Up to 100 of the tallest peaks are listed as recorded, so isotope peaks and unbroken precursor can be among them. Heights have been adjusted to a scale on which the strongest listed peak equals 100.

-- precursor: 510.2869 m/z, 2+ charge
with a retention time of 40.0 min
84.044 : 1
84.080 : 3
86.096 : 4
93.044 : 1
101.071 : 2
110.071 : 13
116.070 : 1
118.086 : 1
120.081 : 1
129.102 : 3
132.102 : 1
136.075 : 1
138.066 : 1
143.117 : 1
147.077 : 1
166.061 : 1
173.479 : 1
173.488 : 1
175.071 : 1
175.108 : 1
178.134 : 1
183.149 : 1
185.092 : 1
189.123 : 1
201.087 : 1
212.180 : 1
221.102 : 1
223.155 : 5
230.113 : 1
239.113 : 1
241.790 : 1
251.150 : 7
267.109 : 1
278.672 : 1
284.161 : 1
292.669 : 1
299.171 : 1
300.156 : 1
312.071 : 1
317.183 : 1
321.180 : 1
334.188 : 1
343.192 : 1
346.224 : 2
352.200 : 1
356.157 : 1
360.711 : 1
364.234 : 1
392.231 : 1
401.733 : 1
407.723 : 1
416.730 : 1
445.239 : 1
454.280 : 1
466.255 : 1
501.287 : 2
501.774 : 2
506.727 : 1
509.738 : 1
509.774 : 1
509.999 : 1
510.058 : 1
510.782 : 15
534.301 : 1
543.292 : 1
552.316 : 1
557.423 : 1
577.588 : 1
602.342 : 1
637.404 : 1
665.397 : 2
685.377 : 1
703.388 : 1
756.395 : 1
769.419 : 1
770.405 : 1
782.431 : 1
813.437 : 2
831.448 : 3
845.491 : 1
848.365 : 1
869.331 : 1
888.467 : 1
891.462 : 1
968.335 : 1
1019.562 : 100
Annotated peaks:
  132.102 y1 +L
  189.123 y2 +G
  317.183 y3 +Q
  769.419 y7
  251.150 b2 +HI
  364.234 b3 +L
  501.287 b4 +H
  602.342 b5 +T
  703.388 b6 +T
  352.200 b6++
  831.448 b7 +Q
  888.467 b8 +G
  299.171 y3-H2O
  300.156 y3-NH3
  346.224 b3-H2O
  292.669 b5-H2O++
  685.377 b6-H2O
  343.192 b6-H2O++
  813.437 b7-H2O
  223.155 a2
  501.774 p-NH3++
  1019.562 p
  84.044 imm Q-NH3
  86.096 imm L/I
  101.071 imm Q
  110.071 imm H
Proposed peptide: HILHTTQGL, 99%
PTMs: none; Monoisotopic mass: 1018.5560 Da; Error: +3.2 ppm; Intensity explained: 73%; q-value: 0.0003; Taxon: Homo sapiens; Observed mass: 1018.559 Da; Order not fixed by the main ion series: H1-I2

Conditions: The biological material was derived from Homo sapiens. Sample conditions: run type: fraction series; strain: SK-N-MC expressing HLA-A*02:01; material: cells; health: Ewing sarcoma; treatment: untreated; extract: HLA class I peptides (bb7.2 immunoprecipitation); fraction: 6. No protease digestion was performed before the peptides were measured. Instrument of acquisition: Orbitrap Fusion.